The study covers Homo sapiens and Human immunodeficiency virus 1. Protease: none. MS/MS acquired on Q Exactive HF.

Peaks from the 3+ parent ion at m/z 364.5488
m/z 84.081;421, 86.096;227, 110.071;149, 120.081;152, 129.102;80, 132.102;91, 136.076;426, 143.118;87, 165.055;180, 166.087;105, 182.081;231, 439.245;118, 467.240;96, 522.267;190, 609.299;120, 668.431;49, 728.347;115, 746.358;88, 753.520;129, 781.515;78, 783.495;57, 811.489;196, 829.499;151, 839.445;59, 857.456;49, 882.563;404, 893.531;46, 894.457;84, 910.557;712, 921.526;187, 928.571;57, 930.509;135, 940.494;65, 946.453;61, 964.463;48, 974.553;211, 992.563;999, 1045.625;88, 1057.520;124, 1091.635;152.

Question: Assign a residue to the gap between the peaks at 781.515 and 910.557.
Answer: The peaks are 129.042 apart, matching glutamate (E) with residue mass 129.043.

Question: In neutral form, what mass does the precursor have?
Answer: The value is 1090.625 Da, the product of (m/z − 1.00728) and 3.

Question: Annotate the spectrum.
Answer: y1+ +Y at 182.081, y7+ at 921.526, y8+ +A at 992.563, b6+ at 668.431, b7+ +L at 781.515, b8+ +E at 910.557, y8-H2O+ at 974.553, b8-NH3+ at 893.531, a2+ at 143.118, a7+ at 753.520, a8+ at 882.563, p+ at 1091.635, immonium K-NH3 at 84.081, immonium L/I at 86.096, immonium Y at 136.076

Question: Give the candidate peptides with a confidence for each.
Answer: VAKRRGLEY (confident, 99%)

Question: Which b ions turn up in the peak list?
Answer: b6, b7 and b8.

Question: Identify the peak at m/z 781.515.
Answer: The peak at m/z 781.515 belongs to b7+, i.e. the first 7 residues (VAKRRGL), charge 1+.

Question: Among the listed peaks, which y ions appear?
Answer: y1, y7 and y8.

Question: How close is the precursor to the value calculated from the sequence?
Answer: The calculated m/z equals 364.5489; accordingly, the error equals -0.1 ppm.